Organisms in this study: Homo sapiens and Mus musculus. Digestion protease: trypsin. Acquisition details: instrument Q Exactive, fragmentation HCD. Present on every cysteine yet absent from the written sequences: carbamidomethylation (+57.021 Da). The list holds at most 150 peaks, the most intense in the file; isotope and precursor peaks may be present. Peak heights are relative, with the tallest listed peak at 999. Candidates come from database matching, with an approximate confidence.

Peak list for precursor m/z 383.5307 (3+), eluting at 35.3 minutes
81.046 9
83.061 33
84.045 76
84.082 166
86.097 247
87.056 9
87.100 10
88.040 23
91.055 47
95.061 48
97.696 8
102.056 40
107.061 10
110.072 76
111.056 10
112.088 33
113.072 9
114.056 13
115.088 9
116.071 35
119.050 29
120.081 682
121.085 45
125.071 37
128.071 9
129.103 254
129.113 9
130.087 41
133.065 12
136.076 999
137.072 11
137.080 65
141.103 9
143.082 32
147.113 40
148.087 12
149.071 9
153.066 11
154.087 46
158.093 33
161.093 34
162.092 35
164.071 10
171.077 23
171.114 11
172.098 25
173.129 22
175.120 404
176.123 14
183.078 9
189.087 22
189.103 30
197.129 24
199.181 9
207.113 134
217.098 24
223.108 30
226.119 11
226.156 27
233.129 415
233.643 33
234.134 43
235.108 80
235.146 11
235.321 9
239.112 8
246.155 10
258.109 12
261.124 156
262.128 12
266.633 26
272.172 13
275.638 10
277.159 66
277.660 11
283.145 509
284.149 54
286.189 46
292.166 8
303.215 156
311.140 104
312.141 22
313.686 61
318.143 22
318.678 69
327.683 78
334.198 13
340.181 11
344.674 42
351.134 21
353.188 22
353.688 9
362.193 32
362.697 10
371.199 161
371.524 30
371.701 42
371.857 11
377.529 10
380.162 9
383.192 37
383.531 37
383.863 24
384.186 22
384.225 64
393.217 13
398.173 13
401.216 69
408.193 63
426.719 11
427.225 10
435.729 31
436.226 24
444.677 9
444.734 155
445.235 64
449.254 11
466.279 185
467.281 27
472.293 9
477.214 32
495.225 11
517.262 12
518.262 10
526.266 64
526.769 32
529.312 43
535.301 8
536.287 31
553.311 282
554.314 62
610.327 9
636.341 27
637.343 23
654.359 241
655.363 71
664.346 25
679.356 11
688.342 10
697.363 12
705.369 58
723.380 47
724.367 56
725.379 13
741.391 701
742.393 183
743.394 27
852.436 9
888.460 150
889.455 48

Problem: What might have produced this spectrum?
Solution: PYFSTSYKR (99%)

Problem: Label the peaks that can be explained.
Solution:
imm K-NH3	84.08
imm R-NH3	112.09
imm F	120.08
imm F 13C	121.09
imm R	129.11
imm Y	136.08
imm Y 13C	137.08
y1-NH3	158.09
internal-ST-CO	161.09
internal-ST-H2O	171.08
y1	175.12
y1 13C	176.12
internal-ST	189.09
internal-FS-CO	207.11
internal-FS-H2O	217.10
a2	233.13
y3 2+	233.64
a2 13C	234.13
internal-FS	235.11
b2	261.12
b2 13C	262.13
y4 2+	277.16
y4 2+ 13C	277.66
internal-YF-CO	283.15
internal-YF-CO 13C	284.15
y2-NH3	286.19
internal-YK	292.17
y2	303.22
internal-YF	311.14
internal-YF 13C	312.14
y5-H2O 2+	318.68
y5 2+	327.68
y6-H2O 2+	362.19
y6-H2O 2+ 13C	362.70
y6 2+	371.20
y6 2+ 13C	371.70
p-H2O 3+	377.53
internal-YFS-H2O	380.16
p 3+	383.53
p 3+ 13C	383.86
internal-YFS	398.17
b3	408.19
y7-H2O 2+	435.73
y7 2+	444.73
y7 2+ 13C	445.24
y3-NH3	449.25
y3	466.28
y3 13C	467.28
b4-H2O	477.21
b4	495.23
y8-H2O 2+	517.26
y8 2+	526.27
y8 2+ 13C	526.77
y4-H2O	535.30
y4-NH3	536.29
y4	553.31
y4 13C	554.31
y5	654.36
y5 13C	655.36
y6-H2O	723.38
y6-NH3	724.37
y6	741.39
y6 13C	742.39
y6 13C2	743.39
y7	888.46

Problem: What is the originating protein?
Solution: Neurofilament light polypeptide (Nefl, P08551, Mus musculus), residues 8 to 16.

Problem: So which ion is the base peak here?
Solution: At m/z 136.076: imm Y, corresponding to the immonium ion of tyrosine.